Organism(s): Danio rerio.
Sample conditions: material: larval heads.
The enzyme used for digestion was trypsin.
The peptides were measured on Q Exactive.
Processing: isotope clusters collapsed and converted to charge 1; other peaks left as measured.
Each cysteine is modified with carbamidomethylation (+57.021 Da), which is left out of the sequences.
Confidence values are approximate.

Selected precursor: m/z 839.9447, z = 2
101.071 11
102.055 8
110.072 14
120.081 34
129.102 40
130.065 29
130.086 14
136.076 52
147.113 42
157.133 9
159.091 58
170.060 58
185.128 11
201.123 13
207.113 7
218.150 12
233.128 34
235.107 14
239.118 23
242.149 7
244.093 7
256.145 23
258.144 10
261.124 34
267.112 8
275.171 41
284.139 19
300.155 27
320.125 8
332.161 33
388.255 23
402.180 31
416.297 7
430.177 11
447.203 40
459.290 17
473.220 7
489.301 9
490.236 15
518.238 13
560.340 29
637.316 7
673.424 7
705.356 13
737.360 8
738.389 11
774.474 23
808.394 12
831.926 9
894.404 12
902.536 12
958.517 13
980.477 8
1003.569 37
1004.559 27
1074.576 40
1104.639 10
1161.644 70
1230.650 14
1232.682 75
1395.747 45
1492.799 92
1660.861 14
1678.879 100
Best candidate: WPYAGTTQTITALGAK
Assignment confidence: 99%
PTMs: none
Error: +1.3 ppm
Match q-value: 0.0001
Taxon: Danio rerio
What each peak is:
* 1678.879 = prec
* 1492.799 = y15
* 1232.682 = y13
* 1161.644 = y12
* 159.091 = Imm-W
* 136.076 = Imm-Y
* 1395.747 = y14
* 147.113 = y1
* 275.171 = y3
* 129.102 = y1-18
* 447.203 = b3
* 1003.569 = y10
* 233.128 = int. PY-28
* 261.124 = int. PY
* 332.161 = int. PYA
* 560.340 = y6
* 388.255 = y4
* 256.145 = a2
* 774.474 = y8
* 284.139 = b2
* 459.290 = y5
* 130.086 = y1-17
* 235.107 = int. YA
* 518.238 = b4
* 201.123 = y2-17
* 902.536 = y9
* 218.150 = y2
* 101.071 = Imm-Q
* 185.128 = int. AL
* 738.389 = y15-17^2
* 258.144 = y3-17
* 157.133 = int. AL-28
* 207.113 = int. YA-28
* 242.149 = int. ALG
* 673.424 = y7